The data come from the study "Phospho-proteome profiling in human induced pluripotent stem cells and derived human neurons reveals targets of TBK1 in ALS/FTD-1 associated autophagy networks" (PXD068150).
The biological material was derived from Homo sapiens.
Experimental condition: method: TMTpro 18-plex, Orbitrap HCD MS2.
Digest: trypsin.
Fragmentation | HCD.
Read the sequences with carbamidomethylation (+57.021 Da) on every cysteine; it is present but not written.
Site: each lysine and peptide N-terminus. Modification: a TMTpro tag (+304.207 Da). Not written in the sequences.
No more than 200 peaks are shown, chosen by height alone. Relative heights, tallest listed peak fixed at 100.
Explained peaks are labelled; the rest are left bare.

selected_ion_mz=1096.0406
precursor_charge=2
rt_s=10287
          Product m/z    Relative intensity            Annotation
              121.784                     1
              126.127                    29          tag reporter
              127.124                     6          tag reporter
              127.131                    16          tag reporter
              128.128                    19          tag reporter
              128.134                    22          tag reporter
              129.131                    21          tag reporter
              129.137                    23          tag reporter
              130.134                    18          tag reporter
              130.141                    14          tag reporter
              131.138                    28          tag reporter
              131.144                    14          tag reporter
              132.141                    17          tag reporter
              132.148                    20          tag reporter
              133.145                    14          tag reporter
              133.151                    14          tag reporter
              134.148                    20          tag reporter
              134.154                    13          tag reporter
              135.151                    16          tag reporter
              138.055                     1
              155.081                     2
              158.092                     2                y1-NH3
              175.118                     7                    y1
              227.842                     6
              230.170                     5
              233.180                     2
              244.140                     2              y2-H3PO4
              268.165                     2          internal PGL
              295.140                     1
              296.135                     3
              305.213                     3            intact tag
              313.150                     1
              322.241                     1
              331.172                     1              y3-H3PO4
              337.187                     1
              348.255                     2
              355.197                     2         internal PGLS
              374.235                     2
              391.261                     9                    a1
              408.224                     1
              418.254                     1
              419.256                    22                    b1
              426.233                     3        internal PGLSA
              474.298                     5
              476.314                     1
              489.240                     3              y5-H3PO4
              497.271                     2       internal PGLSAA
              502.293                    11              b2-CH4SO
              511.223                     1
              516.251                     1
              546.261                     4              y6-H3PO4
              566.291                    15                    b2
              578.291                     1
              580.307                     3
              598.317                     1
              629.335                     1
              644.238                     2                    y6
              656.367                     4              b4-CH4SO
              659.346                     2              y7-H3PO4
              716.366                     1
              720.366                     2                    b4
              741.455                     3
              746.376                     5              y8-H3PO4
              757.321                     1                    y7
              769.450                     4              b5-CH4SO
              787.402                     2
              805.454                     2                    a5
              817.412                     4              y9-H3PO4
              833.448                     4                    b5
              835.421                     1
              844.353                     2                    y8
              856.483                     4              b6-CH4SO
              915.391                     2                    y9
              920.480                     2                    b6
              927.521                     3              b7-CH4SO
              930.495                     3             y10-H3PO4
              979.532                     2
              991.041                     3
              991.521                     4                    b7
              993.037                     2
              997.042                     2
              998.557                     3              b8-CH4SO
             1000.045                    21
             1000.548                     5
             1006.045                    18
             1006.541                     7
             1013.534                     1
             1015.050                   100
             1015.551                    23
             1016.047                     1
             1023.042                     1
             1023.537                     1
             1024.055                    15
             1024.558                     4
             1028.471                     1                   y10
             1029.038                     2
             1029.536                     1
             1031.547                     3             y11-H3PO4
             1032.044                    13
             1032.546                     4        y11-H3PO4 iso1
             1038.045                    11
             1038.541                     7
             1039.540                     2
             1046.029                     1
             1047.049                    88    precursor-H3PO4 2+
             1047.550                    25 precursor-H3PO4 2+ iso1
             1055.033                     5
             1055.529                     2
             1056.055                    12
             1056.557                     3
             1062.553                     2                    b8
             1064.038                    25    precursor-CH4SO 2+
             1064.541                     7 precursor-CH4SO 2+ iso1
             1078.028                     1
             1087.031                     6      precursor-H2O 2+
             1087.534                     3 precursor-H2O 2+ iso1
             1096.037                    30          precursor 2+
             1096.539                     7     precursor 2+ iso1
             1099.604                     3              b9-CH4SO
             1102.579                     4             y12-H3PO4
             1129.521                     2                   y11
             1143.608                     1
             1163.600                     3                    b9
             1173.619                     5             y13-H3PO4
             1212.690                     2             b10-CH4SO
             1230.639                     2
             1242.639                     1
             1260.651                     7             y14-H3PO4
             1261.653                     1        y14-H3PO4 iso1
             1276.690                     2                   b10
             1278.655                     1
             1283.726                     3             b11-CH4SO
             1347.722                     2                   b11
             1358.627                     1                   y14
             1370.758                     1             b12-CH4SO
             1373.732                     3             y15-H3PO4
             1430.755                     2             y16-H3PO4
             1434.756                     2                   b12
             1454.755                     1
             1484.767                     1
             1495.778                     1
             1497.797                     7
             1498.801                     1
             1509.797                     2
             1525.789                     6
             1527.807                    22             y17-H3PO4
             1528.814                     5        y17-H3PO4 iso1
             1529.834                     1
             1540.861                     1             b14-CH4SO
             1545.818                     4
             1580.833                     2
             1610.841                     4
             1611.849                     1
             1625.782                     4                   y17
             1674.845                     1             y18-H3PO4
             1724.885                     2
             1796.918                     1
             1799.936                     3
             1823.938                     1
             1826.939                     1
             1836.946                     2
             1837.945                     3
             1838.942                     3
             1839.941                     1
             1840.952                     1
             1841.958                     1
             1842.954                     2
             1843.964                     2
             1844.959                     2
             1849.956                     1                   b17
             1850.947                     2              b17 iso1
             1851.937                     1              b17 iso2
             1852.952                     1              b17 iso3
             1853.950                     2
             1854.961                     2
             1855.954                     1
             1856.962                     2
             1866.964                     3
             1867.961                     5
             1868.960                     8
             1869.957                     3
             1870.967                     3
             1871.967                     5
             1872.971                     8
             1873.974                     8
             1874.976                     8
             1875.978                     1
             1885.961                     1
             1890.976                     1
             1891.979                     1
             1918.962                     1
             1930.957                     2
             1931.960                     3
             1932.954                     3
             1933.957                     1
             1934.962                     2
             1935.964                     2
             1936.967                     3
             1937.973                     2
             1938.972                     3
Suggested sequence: NM[Oxidation]PGLSAATLASLGGTSS[Phospho]R
P(correct): 80%
Not ruled out: NM[Oxidation]PGLSAATLASLGGTS[Phospho]SR [10%]; NM[Oxidation]PGLSAATLASLGGT[Phospho]SSR [5%]
Same sequence; the site is what is uncertain.